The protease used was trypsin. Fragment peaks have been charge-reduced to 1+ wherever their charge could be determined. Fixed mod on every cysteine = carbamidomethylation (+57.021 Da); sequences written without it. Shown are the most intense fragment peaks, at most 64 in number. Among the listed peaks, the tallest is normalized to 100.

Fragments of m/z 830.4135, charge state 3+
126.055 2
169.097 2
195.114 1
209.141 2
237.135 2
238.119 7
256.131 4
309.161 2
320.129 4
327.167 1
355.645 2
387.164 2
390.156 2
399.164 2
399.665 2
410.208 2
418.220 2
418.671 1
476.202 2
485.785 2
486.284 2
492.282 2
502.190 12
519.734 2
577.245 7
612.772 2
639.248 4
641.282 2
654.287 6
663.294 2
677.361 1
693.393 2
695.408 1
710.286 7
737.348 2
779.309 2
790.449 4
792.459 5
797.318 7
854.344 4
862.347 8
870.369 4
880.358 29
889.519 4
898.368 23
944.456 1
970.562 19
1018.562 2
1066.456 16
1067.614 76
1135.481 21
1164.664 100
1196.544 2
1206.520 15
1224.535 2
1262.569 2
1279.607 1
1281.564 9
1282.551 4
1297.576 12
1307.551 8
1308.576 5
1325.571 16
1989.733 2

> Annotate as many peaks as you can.
169.097: internal-PA | 195.114: internal-PP | 238.119: internal-PAS-18 | 256.131: internal-PAS | 320.129: b5^2 | 327.167: internal-PASA | 355.645: b6^2 | 387.164: b3 | 390.156: b7-18^2 | 399.164: b7^2 | 485.785: y9^2 | 486.284: y9^2 M+1 | 492.282: internal-PPPSI | 502.190: b4 | 577.245: b11^2 | 612.772: b12^2 | 639.248: b5 | 654.287: b13-18^2 | 663.294: b13^2 | 710.286: b6 | 779.309: b7-18 | 797.318: b7 | 870.369: a8 | 880.358: b8-18 | 898.368: b8 | 970.562: y9 | 1066.456: b10 | 1067.614: y10 | 1135.481: b11-18 | 1164.664: y11 | 1206.520: b12-18 | 1224.535: b12 | 1297.576: a13 | 1307.551: b13-18 | 1325.571: b13

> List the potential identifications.
RDDDHASTPASATPPPSINALVEK (confidence 99%)

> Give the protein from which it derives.
Coronin (LOC113494470, A0A7E5VK19, Trichoplusia ni), residues 501 to 524.